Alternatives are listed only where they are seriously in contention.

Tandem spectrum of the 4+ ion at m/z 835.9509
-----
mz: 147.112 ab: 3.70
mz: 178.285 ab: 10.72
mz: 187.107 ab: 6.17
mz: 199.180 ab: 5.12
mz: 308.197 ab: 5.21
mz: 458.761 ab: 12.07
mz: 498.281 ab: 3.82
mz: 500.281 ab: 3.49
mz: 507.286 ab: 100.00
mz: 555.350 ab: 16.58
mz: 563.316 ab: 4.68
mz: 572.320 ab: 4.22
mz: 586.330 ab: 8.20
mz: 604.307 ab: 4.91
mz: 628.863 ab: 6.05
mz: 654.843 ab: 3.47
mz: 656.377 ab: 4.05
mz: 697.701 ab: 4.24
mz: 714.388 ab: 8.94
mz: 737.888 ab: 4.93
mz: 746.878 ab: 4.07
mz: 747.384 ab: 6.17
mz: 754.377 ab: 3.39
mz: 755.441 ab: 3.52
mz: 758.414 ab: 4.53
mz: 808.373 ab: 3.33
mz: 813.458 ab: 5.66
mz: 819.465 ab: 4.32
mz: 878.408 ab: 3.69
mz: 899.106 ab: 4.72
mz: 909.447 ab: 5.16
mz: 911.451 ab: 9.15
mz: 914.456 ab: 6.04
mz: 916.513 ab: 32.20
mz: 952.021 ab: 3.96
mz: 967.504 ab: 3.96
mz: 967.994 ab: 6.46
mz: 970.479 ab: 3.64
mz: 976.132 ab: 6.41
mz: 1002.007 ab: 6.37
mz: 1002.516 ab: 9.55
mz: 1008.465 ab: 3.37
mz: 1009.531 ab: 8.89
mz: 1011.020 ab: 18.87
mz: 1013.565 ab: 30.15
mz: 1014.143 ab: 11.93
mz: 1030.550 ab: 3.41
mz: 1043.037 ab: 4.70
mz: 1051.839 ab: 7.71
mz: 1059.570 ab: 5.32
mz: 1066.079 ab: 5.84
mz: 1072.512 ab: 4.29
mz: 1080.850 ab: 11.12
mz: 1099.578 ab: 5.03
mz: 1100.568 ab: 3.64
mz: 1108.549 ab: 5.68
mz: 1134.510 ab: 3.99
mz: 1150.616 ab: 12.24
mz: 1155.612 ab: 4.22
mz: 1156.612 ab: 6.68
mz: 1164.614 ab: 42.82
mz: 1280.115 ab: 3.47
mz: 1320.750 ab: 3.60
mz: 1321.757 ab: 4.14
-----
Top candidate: KKQDGVVSTSIIYFTEHSPPLPPYTPPTLK
Posterior probability: 0.90
Modifications: none | Error: -0.3 ppm | Intensity explained: 61% | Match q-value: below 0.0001 | Protein match: H(+)/Cl(-) exchange transporter 5 (CLCN5, P51795) | Protein positions: 719-748 | Residues the ladder does not order: K1-D4, G5-V6, S8-S10, Y13-H17, P19-L21, Y24-T25, P26-L29
Ions assigned: y1 +K 147.112 | y5 555.350 | y7 +YT 819.465 | y8 +P 916.513 | y8++ 458.761 | y9 +P 1013.565 | y9++ 507.286 | y12 +PPL 1320.750 | y18++ 1043.037 | y19++ +I 1099.578 | b4 500.281 | b6 +GV 656.377 | b7 +V 755.441 | b10 +STS 1030.550 | b11++ +I 572.320 | b12++ +I 628.863 | b17++ 967.504 | b18++ +S 1011.020 | b21++ +PPL 1164.614 | y9-H2O++ 498.281 | b11-H2O++ 563.316 | b18-H2O++ 1002.007 | b18-NH3++ 1002.516 | b21-H2O++ 1155.612 | internal-VS 187.107 | internal-PPL 308.197 | y12 isotope 1321.757

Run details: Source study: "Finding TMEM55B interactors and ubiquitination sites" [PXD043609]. Sample origin: Homo sapiens. The sample: strain: U2OS; material: cells; genotype: overexpression of TMEM55B-GFP; extract: GFP immunoprecipitation, gel bands. For digestion, trypsin was used. Acquisition: HCD on Orbitrap Fusion Lumos.